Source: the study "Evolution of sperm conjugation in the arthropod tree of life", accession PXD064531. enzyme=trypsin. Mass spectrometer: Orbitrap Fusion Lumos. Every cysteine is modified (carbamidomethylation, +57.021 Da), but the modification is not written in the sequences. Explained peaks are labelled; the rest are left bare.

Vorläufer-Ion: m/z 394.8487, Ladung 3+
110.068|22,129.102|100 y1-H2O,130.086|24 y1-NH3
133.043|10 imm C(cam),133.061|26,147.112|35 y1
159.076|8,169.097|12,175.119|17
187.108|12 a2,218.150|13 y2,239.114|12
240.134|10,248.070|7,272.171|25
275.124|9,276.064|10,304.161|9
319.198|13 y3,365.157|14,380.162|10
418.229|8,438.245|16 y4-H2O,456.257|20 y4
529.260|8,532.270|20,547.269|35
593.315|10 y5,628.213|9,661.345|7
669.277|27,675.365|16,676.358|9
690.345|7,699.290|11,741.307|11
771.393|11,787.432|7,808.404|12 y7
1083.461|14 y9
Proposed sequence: VDCTNHHTAK [0.99]
Calculated monoisotopic mass: 1181.5248 Da
Precursor mass error: -0.4 ppm
Cleavages seen: 7 of 9
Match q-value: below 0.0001
From protein: N-acetyltransferase domain-containing protein (g.21942, A0A1B6FGQ4)
Precursor neutral mass: 1181.524 Da
Order taken from the database: D2-C3, T4-N5